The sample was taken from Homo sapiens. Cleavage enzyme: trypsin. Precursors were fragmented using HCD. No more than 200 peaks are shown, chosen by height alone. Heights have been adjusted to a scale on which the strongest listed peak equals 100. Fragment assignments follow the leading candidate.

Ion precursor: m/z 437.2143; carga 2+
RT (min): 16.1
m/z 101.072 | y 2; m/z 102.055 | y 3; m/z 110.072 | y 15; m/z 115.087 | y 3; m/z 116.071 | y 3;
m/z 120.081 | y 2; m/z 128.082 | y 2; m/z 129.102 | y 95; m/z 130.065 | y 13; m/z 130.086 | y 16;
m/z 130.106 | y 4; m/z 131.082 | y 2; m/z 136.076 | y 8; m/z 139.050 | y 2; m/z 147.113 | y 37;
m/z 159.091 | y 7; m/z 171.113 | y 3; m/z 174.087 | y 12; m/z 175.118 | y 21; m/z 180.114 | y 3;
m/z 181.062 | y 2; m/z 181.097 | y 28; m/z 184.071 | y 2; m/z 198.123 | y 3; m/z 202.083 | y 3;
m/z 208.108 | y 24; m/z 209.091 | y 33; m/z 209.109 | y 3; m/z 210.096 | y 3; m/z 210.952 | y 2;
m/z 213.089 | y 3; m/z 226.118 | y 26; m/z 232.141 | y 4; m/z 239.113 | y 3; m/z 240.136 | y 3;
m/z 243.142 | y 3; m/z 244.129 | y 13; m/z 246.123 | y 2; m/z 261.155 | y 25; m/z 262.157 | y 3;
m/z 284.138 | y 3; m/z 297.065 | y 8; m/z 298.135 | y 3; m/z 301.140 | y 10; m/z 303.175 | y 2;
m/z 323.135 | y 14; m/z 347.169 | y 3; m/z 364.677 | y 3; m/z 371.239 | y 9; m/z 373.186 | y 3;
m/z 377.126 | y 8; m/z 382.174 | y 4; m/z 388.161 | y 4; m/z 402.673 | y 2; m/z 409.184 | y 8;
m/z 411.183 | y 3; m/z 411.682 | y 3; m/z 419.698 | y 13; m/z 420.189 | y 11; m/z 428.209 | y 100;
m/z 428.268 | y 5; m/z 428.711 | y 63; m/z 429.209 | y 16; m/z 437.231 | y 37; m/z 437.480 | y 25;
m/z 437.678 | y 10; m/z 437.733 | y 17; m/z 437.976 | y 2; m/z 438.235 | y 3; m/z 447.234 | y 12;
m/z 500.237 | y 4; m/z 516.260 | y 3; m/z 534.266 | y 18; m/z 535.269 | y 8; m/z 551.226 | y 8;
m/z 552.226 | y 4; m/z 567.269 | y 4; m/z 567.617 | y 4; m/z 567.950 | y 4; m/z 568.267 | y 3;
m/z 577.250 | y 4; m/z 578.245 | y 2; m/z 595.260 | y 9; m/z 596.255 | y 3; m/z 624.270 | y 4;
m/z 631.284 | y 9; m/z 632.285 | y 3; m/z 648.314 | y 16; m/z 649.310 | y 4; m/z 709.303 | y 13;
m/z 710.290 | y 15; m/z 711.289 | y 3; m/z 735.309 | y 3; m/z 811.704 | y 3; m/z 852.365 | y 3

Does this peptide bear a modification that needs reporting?
Modifications to report: none.

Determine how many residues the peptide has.
The peptide is 7 residues long.

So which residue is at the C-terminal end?
Lysine (K)

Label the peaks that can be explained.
{"147.113": "y1 +K", "261.155": "y2 +N", "447.234": "y3 +W", "534.266": "y4 +S", "648.314": "y5 +N", "373.186": "y6++ +P", "226.118": "b2 +QP", "129.102": "y1-H2O", "130.086": "y1-NH3", "244.129": "y2-NH3", "516.260": "y4-H2O", "631.284": "y5-NH3", "208.108": "b2-H2O", "209.091": "b2-NH3", "323.135": "b3-NH3", "409.184": "b4-H2O", "595.260": "b5-H2O", "709.303": "b6-H2O", "710.290": "b6-NH3", "101.072": "a1", "198.123": "a2", "428.209": "precursor-H2O++", "174.087": "internal NS-CO", "184.071": "internal NS-H2O", "202.083": "internal NS", "388.161": "internal NSW", "159.091": "imm(W)", "130.106": "y1-H2O 13C", "209.109": "b2-H2O 13C", "210.096": "b2-NH3 13C", "262.157": "y2 13C", "428.711": "precursor-H2O++ 13C", "429.209": "precursor-H2O++ 13C2", "535.269": "y4 13C", "632.285": "y5-NH3 13C", "711.289": "b6-NH3 13C"}

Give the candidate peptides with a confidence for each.
1. QPNSWNK, probability 0.99

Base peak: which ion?
You are looking at precursor-H2O++ at m/z 428.209, which corresponds to the whole peptide after loss of water.

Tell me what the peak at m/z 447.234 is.
That peak, m/z 447.234, is y3: the last 3 residues (WNK), charge 1+.

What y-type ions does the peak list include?
y1, y2, y3, y4, y5 and y6.